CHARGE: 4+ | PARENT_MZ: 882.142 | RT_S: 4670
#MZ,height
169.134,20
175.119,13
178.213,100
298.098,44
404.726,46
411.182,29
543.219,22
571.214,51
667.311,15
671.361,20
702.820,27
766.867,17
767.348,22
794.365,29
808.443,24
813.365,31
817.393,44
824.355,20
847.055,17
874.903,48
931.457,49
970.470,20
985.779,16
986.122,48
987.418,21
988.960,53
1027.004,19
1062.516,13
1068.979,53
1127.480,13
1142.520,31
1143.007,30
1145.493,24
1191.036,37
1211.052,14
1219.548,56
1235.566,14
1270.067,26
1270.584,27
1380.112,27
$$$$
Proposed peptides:
* LC(cam)HC(cam)PVGYTGPFC(cam)DLDTKASC(cam)YDGRGLSYR (99%)
Modifications: carbamidomethylation on C2, carbamidomethylation on C4, carbamidomethylation on C13 and carbamidomethylation on C21; Formula: C150H225N43O48S4; Calculated monoisotopic mass: 3524.5370 Da; Share of listed intensity explained: 77%; Stretches of unproven order: L1-H3, P5-V6, S20-D23, G24-Y29
Fragment matches: 175.12 is y1; 808.44 is y7; 404.73 is y7++; 667.31 is y11++; 702.82 is y12++; 766.87 is y13++; 817.39 is y14++; 874.90 is y15++; 931.46 is y16++; 988.96 is y17++; 1068.98 is y18++; 1142.52 is y19++; 1191.04 is y20++; 794.37 is y20+++; 1219.55 is y21++; 813.37 is y21+++; 1270.07 is y22++; 847.06 is y22+++; 1380.11 is y24++; 985.78 is y26+++; 411.18 is b3; 571.21 is b4; 824.36 is b7; 987.42 is b8; 1145.49 is b10; 1211.05 is y21-NH3++; 1127.48 is b10-H2O; 543.22 is a4; 298.10 is internal-C(cam)H; 986.12 is y26+++ isotope

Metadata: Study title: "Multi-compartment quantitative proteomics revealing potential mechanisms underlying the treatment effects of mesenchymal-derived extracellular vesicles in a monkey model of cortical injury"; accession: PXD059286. The sample originates from Macaca mulatta. Conditions of this sample: material: depleted plasma; health: cortical injury of primary motor cortex; time: 14 days after injury (before second infusion). The peptides come from proteins digested with trypsin. Measured on Orbitrap Fusion Lumos (HCD).